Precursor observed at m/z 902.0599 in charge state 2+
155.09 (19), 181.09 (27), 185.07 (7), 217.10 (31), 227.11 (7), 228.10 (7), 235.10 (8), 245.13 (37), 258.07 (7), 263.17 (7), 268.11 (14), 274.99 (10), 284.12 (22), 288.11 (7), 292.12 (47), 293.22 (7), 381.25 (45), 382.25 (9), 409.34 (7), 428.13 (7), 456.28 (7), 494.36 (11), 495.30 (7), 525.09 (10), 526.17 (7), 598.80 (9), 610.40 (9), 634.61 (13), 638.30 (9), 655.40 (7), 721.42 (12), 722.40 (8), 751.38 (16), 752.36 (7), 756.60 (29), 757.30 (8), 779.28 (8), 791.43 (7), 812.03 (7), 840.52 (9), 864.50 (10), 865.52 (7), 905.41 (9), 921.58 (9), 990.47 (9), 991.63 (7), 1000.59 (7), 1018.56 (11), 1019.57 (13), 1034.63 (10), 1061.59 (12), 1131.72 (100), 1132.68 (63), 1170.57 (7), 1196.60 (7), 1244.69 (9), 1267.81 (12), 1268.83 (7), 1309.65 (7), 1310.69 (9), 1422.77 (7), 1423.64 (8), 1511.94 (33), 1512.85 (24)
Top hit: YQPFK[Label:13C(6)15N(2)]PLSIGGIIILK[Label:13C(6)15N(2)] (confident, 99%)
Mods: a heavy SILAC label on K5 and a heavy SILAC label on K16 | Elemental formula: C76[13C]12H143N15[15N]4O20 | Error: +0.6 ppm | Bond coverage: 11 of 15 | From protein: 26S proteasome non-ATPase regulatory subunit 1 (PSMD1, Q99460) | Location: 900-915 | Species: Homo sapiens | Precursor neutral mass: 1802.105 Da | Residues whose order the peaks leave open: Y1-Q2, P3-F4, S8-I9
Interpreted peaks: 155.09 (y1) | 268.11 (y2) | 381.25 (y3) | 494.36 (y4) | 721.42 (y7) | 921.58 (y9) | 1034.63 (y10) | 1131.72 (y11) | 1267.81 (y12) | 634.61 (y12^2+) | 1511.94 (y14) | 756.60 (y14^2+) | 292.12 (b2) | 1196.60 (b11) | 598.80 (b11^2+) | 1309.65 (b12) | 1422.77 (b13) | 274.99 (b2-NH3) | 751.38 (b6-H2O) | 864.50 (b7-H2O) | 382.25 (y3 13C) | 1132.68 (y11 13C) | 1268.83 (y12 13C) | 1423.64 (b13 13C) | 1512.85 (y14 13C)

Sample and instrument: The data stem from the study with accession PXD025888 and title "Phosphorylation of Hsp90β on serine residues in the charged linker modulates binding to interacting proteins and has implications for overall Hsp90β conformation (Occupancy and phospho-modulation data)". Derived from Homo sapiens. The data come from Orbitrap Fusion. Expect fragment mass errors of up to 0.5 m/z.